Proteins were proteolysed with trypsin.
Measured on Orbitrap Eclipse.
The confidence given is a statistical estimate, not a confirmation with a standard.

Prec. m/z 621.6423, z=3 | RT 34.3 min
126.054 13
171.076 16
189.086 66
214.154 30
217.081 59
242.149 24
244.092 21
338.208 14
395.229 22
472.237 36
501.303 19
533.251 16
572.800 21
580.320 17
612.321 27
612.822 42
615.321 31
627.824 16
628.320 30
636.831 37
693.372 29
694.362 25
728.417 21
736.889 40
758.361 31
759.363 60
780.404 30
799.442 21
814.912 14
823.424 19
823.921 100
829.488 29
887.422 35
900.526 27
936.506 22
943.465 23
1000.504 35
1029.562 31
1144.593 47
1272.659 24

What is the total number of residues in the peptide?
Residues: 18.

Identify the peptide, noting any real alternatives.
SESSSLQDEATARPLSGK
ID confidence: 99%

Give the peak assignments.
501.303 (y5), 829.488 (y8), 900.526 (y9), 1029.562 (y10), 1144.593 (y11), 572.800 (y11(2+)), 1272.659 (y12), 636.831 (y12(2+)), 693.372 (y13(2+)), 736.889 (y14(2+)), 780.404 (y15(2+)), 823.921 (y16(2+)), 217.081 (b2), 242.149 (y5-H2O(2+)), 627.824 (y12-H2O(2+)), 628.320 (y12-NH3(2+)), 814.912 (y16-H2O(2+)), 189.086 (a2), 244.092 (int. QD)

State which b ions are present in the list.
b2.

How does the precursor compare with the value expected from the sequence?
The expected m/z is 621.6412, making the error +1.8 ppm.